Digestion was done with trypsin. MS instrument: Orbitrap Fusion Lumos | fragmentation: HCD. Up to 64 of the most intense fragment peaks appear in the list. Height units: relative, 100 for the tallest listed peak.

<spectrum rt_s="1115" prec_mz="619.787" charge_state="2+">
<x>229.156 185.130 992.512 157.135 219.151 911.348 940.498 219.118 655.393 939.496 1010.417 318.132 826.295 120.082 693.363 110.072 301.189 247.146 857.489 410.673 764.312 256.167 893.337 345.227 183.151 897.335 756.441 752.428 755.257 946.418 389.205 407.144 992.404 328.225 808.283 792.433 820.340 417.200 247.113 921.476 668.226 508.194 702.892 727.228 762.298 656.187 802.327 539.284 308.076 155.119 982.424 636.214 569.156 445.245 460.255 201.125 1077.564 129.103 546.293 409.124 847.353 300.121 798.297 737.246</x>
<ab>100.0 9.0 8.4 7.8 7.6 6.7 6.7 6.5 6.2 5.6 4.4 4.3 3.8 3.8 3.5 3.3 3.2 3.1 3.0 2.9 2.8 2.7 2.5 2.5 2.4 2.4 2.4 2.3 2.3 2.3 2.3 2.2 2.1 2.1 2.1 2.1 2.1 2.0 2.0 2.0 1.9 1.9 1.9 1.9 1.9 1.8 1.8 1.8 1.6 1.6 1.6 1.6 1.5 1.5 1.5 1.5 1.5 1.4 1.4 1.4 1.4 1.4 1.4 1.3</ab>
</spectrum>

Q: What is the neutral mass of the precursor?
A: It comes to 1237.559 Da, via (m/z − 1.00728) × 2.

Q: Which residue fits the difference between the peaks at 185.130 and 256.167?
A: The separation is 71.037, consistent with alanine (A) at residue mass 71.037.

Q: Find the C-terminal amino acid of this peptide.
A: L/I = leucine or isoleucine.

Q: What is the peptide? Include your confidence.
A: AIASC(+57.02)TC(+57.02)M(+15.99)VPL
Assignment confidence: very strong, 99%
Alternatives: none found

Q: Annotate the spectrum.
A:
m/z 157.14: a2
m/z 185.13: b2
m/z 219.12: int. M(+15.99)V-CO
m/z 229.16: y2
m/z 247.11: int. M(+15.99)V
m/z 256.17: b3
m/z 308.08: int. C(+57.02)M(+15.99)
m/z 328.23: y3
m/z 407.14: int. C(+57.02)M(+15.99)V
m/z 409.12: int. TC(+57.02)M(+15.99)
m/z 508.19: int. TC(+57.02)M(+15.99)V
m/z 569.16: int. C(+57.02)TC(+57.02)M(+15.99)
m/z 764.31: b7
m/z 847.35: b8-CH4SO
m/z 893.34: b8-H2O
m/z 911.35: b8
m/z 946.42: b9-CH4SO
m/z 982.42: a9
m/z 992.40: b9-H2O
m/z 1010.42: b9

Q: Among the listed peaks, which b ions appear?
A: b2, b3, b7, b8 and b9.